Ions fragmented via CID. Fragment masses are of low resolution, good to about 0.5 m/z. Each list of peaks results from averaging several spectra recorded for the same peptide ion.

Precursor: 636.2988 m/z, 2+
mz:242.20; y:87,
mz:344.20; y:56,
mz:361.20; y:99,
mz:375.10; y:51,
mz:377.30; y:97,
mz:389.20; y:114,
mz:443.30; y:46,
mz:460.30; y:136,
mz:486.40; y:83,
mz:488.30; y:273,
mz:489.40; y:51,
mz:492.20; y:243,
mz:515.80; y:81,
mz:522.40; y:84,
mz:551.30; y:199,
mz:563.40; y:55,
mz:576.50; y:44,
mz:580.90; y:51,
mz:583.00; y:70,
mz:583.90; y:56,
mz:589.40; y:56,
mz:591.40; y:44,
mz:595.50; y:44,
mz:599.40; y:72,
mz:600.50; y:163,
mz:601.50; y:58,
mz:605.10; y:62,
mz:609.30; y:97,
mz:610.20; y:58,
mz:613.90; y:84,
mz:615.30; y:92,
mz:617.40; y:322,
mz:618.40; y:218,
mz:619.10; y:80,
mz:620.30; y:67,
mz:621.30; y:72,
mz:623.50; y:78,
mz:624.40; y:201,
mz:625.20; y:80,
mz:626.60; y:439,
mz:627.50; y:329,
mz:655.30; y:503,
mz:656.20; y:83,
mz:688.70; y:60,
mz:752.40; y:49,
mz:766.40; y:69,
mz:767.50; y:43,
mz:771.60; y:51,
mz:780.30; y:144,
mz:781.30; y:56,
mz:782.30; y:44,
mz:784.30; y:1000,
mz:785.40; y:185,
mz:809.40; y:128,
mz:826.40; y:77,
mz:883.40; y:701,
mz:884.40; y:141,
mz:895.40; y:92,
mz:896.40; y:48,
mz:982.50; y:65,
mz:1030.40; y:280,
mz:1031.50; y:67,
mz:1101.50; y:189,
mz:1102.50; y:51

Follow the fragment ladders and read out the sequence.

The precursor at m/z 636.2988, charge 2+, has a neutral mass of 1270.583 Da.

y ions read from the C-terminal end; the starting point is water plus a proton (19.018):
y? 377.30: +358.28 = a gap that this step does not resolve
y? 492.20: +114.90 = D
y? 655.30: +163.10 = Y
y? 784.30: +129.00 = E
y? 883.40: +99.10 = V
y? 1030.40: +147.00 = F
y? 1101.50: +71.10 = A
Step from the last y ion to MH+: 170.09 = a gap that may be A + V, or G + L/I (this step gives no order)

b ions: N-terminus first, starting mass one proton (1.007):
b? 242.20: +241.19 = a gap that may be K/Q + L/I (this step gives no order)
b? 389.20: +147.00 = F
b? 488.30: +99.10 = V
b? 617.40: +129.10 = E
b? 780.30: +162.90 = Y
b? 895.40: +115.10 = D
b? 982.50: +87.10 = S
MH+ less water exceeds the last b ion by 271.08, corresponding to a gap that may be D + R (this step gives no order)

Combined: <gap 170.09>AFVEYDS<gap 271.08>. These steps give only the mass of each gap.

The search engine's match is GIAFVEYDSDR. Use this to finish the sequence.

GI accounts for the 170.09 gap (calc. 170.106).
DR accounts for the 271.08 gap (calc. 271.128).
Calculated mass 1270.583 Da; observed 1270.583 Da.

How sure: 0.99
Fragment assignments: 784.30 [y6] | 883.40 [y7] | 655.30 [y5] | 617.40 [b6] | 1030.40 [y8] | 488.30 [b5] | 492.20 [y4] | 551.30 [y9++] | 1101.50 [y9] | 785.40 [y6 iso1] | 780.30 [b7] | 884.40 [y7 iso1] | 460.30 [a5] | 389.20 [b4] | 361.20 [a4] | 377.30 [y3] | 895.40 [b8] | 242.20 [b3] | 656.20 [y5 iso1] | 515.80 [y8++] | 599.40 [b6-H2O] | 766.40 [y6-H2O] | 1031.50 [y8 iso1] | 982.50 [b9] | 589.40 [a6] | 781.30 [b7 iso1] | 489.40 [b5 iso1] | 1102.50 [y9 iso1] | 752.40 [a7] | 896.40 [b8 iso1] | 767.50 [y6-H2O iso1]